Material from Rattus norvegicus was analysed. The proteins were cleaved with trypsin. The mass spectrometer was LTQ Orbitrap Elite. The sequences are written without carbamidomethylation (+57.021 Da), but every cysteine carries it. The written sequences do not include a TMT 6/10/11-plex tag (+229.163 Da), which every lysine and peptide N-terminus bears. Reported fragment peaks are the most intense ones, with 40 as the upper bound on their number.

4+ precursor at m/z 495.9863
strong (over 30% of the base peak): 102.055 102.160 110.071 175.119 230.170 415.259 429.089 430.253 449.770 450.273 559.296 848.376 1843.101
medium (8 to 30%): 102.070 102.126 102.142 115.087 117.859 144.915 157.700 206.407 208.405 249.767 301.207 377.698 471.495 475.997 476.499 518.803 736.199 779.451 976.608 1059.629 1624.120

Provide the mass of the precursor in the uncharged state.
Take the m/z, subtract 1.00728, multiply what remains by 4, and you get 1979.916 Da.

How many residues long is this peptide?
12 residues in total.

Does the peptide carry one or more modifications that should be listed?
Yes (phosphorylation on S7).

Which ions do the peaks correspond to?
175.119 y1 +R, 415.259 y5^2+, 301.207 b1 +A, 430.253 b2 +E, 559.296 b3 +E, 848.376 b5 +CE, 449.770 y6-98^2+, 471.495 parent-98^4+, 102.055 imm. E, 110.071 imm. H, 230.170 cleaved tag, 450.273 y6-98^2+ M+1

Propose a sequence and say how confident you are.
AEECEHS(ph)PAKER (0.99)